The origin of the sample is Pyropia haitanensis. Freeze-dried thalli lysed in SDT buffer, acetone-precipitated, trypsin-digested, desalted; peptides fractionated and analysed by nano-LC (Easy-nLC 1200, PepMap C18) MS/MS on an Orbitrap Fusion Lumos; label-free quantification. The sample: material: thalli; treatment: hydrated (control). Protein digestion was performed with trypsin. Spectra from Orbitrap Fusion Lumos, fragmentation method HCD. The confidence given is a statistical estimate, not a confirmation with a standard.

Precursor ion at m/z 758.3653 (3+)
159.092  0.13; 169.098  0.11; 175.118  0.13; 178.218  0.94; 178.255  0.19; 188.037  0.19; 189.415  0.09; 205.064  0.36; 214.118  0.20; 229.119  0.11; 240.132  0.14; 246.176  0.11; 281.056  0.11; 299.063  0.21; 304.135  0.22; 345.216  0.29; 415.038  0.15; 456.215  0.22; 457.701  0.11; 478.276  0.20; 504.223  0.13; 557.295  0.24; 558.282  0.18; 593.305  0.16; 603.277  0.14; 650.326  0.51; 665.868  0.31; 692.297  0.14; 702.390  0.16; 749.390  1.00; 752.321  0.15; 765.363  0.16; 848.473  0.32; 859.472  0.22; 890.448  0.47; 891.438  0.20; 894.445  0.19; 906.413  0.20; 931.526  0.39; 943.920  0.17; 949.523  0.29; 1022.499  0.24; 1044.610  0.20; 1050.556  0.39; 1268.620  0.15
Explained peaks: 205.06: b2+ | 246.18: y2+ | 304.14: b3+ | 456.22: b5-CH4SO+ | 478.28: y4+ | 593.31: y5+ | 650.33: y6+ | 692.30: b7+ | 749.39: y7+ | 848.47: y8+ | 949.52: y9+ | 1050.56: y10+ | 1268.62: y12+
Likeliest peptide: GM(ox)VESTAVDVSMTTVVGDTMVK, probability 90%
Mods: oxidation on M2; Formula: C93H161N23O36S3; Monoisotopic mass: 2272.0637 Da; Matched intensity: 37%; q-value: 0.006; Source protein: Uncharacterized protein (I4F81_009581, A0ACC3CAQ7); Location: 362-383; Neutral mass: 2272.074 Da